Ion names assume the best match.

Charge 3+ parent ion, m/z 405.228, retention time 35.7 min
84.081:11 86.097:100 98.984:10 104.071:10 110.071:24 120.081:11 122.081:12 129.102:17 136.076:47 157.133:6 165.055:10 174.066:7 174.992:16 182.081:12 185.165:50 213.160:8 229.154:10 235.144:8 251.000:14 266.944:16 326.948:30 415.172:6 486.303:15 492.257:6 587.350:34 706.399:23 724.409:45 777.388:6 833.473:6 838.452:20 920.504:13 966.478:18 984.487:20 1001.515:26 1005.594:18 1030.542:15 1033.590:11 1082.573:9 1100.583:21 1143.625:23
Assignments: 86.097 = imm. L/I | 110.071 = imm. H | 136.076 = imm. Y | 185.165 = a2 | 213.160 = b2 | 229.154 = y2 | 235.144 = y4-NH3 2+ | 415.172 = internal YNH | 486.303 = y4 | 492.257 = y8-H2O 2+ | 587.350 = y5 | 706.399 = y6-H2O | 724.409 = y6 | 838.452 = y7 | 984.487 = y8-NH3 | 1001.515 = y8 | 1082.573 = b9 | 1100.583 = y9
Proposed sequence: LVYNHTTRPL [99%]
PTMs: none; Molecular formula: C55H88N16O15; Backbone bonds with an ion: 8 of 9; Taxon: Homo sapiens

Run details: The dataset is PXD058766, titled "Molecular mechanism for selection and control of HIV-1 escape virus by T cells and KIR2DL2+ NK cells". Organisms in this study: Homo sapiens and Human immunodeficiency virus 1. Recorded for this sample: strain: CD4.221-C*12:02; material: B lymphoblastoid cells; treatment: HIV-1 NL4-3 PolV472A infection; genotype: virus Pol V472A mutant; time: 3 days post infection; extract: HLA class I peptides (W6/32 immunoprecipitation); fraction: odd fraction pool. Note that the peptides were measured with no protease digestion. Spectra were acquired on Q Exactive HF.